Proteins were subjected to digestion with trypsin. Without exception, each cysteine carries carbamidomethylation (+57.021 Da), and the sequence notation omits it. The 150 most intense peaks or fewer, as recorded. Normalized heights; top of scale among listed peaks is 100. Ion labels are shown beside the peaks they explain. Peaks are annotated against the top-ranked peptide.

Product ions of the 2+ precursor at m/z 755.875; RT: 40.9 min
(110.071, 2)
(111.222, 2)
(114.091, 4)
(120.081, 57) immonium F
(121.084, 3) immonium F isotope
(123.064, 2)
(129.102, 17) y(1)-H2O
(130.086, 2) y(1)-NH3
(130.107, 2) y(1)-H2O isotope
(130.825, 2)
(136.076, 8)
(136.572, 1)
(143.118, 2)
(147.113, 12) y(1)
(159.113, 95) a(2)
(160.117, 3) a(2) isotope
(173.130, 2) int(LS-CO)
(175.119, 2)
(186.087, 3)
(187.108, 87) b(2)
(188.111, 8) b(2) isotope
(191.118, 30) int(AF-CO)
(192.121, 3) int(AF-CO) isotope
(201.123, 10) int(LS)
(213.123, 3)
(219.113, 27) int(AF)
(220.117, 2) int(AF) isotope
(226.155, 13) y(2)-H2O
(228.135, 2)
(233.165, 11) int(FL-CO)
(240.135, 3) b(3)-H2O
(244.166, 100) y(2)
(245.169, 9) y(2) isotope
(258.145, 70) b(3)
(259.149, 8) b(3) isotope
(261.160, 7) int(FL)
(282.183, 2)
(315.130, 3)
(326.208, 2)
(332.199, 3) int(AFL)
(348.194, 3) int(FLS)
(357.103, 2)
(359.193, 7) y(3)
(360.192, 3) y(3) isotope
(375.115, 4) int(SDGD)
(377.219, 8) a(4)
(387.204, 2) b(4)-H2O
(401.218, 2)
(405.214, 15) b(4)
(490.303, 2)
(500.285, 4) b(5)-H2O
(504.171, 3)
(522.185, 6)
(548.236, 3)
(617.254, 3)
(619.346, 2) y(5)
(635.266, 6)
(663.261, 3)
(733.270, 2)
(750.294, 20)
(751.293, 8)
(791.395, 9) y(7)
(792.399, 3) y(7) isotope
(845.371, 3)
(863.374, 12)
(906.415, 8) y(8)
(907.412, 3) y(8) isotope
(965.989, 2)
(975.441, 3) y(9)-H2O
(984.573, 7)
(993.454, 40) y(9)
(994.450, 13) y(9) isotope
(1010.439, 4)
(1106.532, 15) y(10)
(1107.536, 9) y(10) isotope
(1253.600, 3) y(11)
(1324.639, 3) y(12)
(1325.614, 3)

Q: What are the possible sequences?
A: SVAFLSDGDFLDPK (0.99)

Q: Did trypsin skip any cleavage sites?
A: No site was missed.